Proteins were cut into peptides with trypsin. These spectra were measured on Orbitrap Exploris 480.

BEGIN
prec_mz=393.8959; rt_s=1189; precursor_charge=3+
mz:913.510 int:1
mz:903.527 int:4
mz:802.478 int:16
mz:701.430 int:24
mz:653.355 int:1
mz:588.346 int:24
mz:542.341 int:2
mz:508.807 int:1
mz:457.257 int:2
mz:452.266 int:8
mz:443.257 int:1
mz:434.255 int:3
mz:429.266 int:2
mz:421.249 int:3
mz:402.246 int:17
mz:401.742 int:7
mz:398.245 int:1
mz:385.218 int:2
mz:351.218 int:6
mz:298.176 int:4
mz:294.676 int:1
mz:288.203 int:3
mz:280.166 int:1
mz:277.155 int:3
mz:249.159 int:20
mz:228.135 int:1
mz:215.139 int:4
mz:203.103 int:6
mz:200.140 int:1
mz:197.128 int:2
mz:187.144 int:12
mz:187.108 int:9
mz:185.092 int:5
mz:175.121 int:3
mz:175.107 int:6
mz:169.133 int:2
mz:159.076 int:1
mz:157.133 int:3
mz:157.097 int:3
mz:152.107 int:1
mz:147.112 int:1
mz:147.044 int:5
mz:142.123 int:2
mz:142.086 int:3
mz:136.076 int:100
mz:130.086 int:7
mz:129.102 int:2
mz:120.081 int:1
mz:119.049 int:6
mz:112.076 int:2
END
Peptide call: YLTTLK[Carboxymethyl]NLR (75%); alternatively other (25%)
Peaks accounted for:
ion	m/z
immonium Y	136.076
TT-28 internal	175.107
y1	175.121
TT-18 internal	185.092
LT-28 internal	187.144
LT-18 internal	197.128
NL-28 internal	200.140
TT internal	203.103
LT internal	215.139
NL internal	228.135
a2	249.159
b2	277.155
y2	288.203
y4(2+)	294.676
y5(2+)	351.218
y3-17	385.218
y6(2+)	401.742
y3	402.246
y7-18(2+)	443.257
y7(2+)	452.266
y8(2+)	508.807
y4	588.346
y5	701.430
y6	802.478
y7	903.527